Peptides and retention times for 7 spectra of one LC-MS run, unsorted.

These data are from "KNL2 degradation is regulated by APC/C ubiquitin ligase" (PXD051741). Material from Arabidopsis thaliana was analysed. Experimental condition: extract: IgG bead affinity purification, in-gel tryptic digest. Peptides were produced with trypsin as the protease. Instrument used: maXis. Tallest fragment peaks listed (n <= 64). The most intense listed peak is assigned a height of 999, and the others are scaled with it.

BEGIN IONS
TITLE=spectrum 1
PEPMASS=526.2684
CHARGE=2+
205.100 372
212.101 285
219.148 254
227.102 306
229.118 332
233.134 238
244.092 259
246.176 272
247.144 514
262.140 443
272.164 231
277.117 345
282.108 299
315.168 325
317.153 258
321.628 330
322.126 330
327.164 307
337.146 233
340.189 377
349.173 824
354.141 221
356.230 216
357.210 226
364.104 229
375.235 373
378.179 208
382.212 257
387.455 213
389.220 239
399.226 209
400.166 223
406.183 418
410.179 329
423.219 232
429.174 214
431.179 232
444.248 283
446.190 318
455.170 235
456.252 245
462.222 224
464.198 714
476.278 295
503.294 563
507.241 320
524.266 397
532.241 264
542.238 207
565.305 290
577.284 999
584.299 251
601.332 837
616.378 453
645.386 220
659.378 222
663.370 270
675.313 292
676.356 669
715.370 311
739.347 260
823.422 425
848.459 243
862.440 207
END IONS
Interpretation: VEFVLDSDK
Posterior probability: 99%
Close rivals: n/a
Labelled peaks: [(262.140, "y2"), (349.173, "y3"), (464.198, "y4"), (577.284, "y5"), (676.356, "y6"), (823.422, "y7"), (229.118, "b2"), (446.190, "y4-H2O"), (431.179, "internal-LDSD")]
Recorded at 35.5 min

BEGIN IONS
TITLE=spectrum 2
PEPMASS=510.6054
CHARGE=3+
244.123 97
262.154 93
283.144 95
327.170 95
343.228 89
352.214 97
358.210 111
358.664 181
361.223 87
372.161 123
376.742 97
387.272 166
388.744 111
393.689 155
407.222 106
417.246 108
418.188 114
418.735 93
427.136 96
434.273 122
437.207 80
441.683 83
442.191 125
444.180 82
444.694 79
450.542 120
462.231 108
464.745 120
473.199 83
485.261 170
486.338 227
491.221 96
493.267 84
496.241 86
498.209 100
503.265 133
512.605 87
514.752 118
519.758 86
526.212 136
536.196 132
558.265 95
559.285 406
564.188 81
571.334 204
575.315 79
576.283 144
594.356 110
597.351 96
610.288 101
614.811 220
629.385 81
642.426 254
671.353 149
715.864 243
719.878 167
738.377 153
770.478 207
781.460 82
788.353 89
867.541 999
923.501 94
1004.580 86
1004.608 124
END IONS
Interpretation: VC[Carbamidomethyl]EHHPQGVVLVR
Posterior probability: 99%
Close rivals: n/a
Labelled peaks: [(387.272, "y3"), (486.338, "y4"), (642.426, "y6"), (770.478, "y7"), (867.541, "y8"), (434.273, "y8++"), (1004.608, "y9"), (571.334, "y10++"), (715.864, "y12++"), (526.212, "b4"), (444.694, "b7++"), (473.199, "b8++"), (498.209, "a4"), (427.136, "internal-C[Carbamidomethyl]EH"), (594.356, "internal-PQGVVL")]
Recorded at 21.7 min

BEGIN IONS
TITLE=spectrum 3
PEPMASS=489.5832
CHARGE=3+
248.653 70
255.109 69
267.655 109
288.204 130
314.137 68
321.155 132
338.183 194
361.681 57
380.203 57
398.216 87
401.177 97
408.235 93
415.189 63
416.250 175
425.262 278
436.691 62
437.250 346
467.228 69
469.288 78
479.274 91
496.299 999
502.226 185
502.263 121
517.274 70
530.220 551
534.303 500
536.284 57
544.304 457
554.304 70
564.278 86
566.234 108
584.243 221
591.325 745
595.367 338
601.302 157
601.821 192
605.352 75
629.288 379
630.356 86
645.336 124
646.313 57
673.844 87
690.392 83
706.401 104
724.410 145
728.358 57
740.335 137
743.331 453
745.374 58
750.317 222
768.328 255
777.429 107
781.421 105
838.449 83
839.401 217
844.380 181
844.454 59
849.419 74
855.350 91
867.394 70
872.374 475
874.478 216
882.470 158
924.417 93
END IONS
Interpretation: DREEVNEVAHLR
Posterior probability: 99%
Close rivals: n/a
Labelled peaks: [(288.204, "y2"), (425.262, "y3"), (496.299, "y4"), (248.653, "y4++"), (595.367, "y5"), (724.410, "y6"), (838.449, "y7"), (401.177, "b3"), (530.220, "b4"), (629.288, "b5"), (743.331, "b6"), (872.374, "b7"), (436.691, "b7++"), (408.235, "y3-NH3"), (479.274, "y4-NH3"), (706.401, "y6-H2O"), (255.109, "b2-NH3"), (855.350, "b7-NH3"), (502.226, "a4"), (844.380, "a7")]
Recorded at 25.2 min

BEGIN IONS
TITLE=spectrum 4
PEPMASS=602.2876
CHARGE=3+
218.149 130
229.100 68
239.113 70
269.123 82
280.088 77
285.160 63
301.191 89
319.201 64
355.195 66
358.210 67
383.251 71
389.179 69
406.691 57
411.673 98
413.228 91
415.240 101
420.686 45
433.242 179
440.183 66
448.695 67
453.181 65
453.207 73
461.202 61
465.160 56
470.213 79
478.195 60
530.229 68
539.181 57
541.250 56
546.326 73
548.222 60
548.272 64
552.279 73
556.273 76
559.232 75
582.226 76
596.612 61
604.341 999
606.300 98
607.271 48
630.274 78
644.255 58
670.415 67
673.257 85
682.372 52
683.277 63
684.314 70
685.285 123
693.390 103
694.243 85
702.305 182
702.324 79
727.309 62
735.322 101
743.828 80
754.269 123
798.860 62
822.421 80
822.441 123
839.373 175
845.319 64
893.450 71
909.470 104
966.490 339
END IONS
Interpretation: KTANDGDHGSEFLNTAK
Posterior probability: 99%
Close rivals: n/a
Labelled peaks: [(218.149, "y2"), (319.201, "y3"), (433.242, "y4"), (546.326, "y5"), (693.390, "y6"), (822.441, "y7"), (909.470, "y8"), (966.490, "y9"), (552.279, "y10++"), (301.191, "b3"), (702.305, "b7"), (839.373, "b8"), (448.695, "b9++"), (630.274, "b12++"), (743.828, "b14++"), (685.285, "b7-NH3"), (411.673, "b8-NH3++"), (440.183, "b9-NH3++"), (548.222, "b11-NH3++"), (735.322, "b14-NH3++"), (596.612, "precursor-NH3+++")]
Recorded at 23.3 min

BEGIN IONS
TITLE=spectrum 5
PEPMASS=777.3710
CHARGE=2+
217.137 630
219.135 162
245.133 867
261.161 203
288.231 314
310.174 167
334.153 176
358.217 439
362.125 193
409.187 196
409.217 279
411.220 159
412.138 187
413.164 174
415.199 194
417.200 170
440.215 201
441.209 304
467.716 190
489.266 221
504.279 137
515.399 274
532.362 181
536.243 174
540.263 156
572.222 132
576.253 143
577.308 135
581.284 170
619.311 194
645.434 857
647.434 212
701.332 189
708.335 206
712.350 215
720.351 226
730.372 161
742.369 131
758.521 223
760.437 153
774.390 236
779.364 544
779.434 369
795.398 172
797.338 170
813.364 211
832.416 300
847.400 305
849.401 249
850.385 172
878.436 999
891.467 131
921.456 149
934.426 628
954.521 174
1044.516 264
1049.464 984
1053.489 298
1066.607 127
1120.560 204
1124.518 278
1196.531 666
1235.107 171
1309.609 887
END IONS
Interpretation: MLLFDSFFNEYK
Posterior probability: 99%
Close rivals: n/a
Labelled peaks: [(310.174, "y2"), (847.400, "y6"), (934.426, "y7"), (467.716, "y7++"), (1049.464, "y8"), (1196.531, "y9"), (1309.609, "y10"), (245.133, "b2"), (358.217, "b3"), (536.243, "y4-NH3"), (415.199, "y6-H2O++"), (217.137, "a2"), (409.187, "internal-FFN")]
Recorded at 56.2 min

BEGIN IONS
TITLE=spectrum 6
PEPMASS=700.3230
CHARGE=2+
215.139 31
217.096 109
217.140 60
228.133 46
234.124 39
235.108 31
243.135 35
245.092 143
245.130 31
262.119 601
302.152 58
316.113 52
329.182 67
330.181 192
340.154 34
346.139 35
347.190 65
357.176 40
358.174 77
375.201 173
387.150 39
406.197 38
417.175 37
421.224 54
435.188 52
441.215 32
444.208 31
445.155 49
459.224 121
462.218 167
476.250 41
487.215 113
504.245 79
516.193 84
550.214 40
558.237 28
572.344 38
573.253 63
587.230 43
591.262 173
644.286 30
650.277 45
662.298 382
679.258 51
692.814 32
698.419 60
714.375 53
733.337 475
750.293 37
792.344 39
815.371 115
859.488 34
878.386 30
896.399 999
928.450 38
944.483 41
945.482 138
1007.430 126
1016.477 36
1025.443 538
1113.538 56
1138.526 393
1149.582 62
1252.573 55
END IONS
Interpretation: FNLEYAAEDEAK
Posterior probability: 99%
Close rivals: n/a
Labelled peaks: [(347.190, "y3"), (462.218, "y4"), (591.262, "y5"), (662.298, "y6"), (733.337, "y7"), (896.399, "y8"), (1025.443, "y9"), (1138.526, "y10"), (1252.573, "y11"), (262.119, "b2"), (375.201, "b3"), (504.245, "b4"), (329.182, "y3-H2O"), (444.208, "y4-H2O"), (573.253, "y5-H2O"), (644.286, "y6-H2O"), (878.386, "y8-H2O"), (1007.430, "y9-H2O"), (245.092, "b2-NH3"), (358.174, "b3-NH3"), (487.215, "b4-NH3"), (650.277, "b5-NH3"), (234.124, "a2"), (476.250, "a4"), (215.139, "internal-LE-CO"), (228.133, "internal-NL"), (235.108, "internal-YA"), (243.135, "internal-LE"), (316.113, "internal-AED"), (357.176, "internal-NLE"), (387.150, "internal-AAED"), (406.197, "internal-LEY"), (435.188, "internal-EYAA"), (445.155, "internal-AEDE")]
Recorded at 35.9 min

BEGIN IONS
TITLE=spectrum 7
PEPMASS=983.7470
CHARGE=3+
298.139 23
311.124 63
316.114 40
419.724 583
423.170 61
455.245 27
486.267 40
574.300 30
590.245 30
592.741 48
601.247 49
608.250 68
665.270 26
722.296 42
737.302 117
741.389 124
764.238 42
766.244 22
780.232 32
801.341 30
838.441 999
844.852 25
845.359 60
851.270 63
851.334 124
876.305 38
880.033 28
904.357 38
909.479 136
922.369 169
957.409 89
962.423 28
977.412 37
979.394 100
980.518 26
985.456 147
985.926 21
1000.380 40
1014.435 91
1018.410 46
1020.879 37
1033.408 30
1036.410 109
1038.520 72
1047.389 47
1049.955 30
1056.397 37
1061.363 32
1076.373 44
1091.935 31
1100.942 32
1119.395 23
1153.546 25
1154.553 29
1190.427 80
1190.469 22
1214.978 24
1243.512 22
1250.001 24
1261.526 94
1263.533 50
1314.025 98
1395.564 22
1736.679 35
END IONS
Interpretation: MYQGGAGGEAGGPGASGM[Oxidation]DEDEAPPASGGAGPK
Posterior probability: 99%
Close rivals: n/a
Labelled peaks: [(486.267, "y6"), (741.389, "y9"), (838.441, "y10"), (419.724, "y10++"), (909.479, "y11"), (455.245, "y11++"), (1038.520, "y12"), (1153.546, "y13"), (801.341, "y17++"), (844.852, "y18++"), (957.409, "y21++"), (985.926, "y22++"), (1014.435, "y23++"), (1049.955, "y24++"), (423.170, "b3"), (608.250, "b6"), (665.270, "b7"), (722.296, "b8"), (851.334, "b9"), (922.369, "b10"), (979.394, "b11"), (1036.410, "b12"), (1261.526, "b15"), (977.412, "y22-NH3++"), (590.245, "b6-H2O"), (904.357, "b10-H2O"), (1018.410, "b12-H2O"), (1243.512, "b15-H2O"), (298.139, "internal-EAP"), (316.114, "internal-DEA"), (1154.553, "y13 iso1")]
Recorded at 28.4 min